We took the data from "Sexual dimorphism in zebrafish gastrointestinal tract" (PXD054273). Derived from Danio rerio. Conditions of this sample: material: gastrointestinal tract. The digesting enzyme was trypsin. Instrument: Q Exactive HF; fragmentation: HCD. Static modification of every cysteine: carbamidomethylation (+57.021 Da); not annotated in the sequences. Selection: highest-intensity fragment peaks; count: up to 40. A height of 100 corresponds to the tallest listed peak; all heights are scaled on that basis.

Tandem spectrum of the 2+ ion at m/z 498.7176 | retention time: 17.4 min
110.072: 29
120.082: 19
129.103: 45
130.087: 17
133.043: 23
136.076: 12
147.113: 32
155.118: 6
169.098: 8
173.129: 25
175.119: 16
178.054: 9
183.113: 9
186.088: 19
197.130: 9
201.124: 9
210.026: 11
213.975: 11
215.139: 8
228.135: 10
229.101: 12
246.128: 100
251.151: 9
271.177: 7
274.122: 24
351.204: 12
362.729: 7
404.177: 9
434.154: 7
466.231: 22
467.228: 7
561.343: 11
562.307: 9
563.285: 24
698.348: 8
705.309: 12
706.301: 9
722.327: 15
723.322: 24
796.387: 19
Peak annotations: 120.082 = imm F; 129.103 = y1-H2O; 130.087 = y1-NH3; 133.043 = a1; 147.113 = y1; 246.128 = a2; 274.122 = b2; 351.204 = y3; 434.154 = b3; 466.231 = y4; 563.285 = y5; 723.322 = y6
Proposed peptide: CICPN[Deamidated]GFK (prob. 99%)
Modified residues: deamidation on N5; Molecular formula: C42H65N11O13S2; Mass error: +0.2 ppm; Matched intensity: 52%; Bonds covered: 5 of 7; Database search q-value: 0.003; Protein: Fibrillin-1 (fbn1, A0AC58HW06); Location: 1915-1922; Order not fixed by the main ion series: C1-I2, G6-F7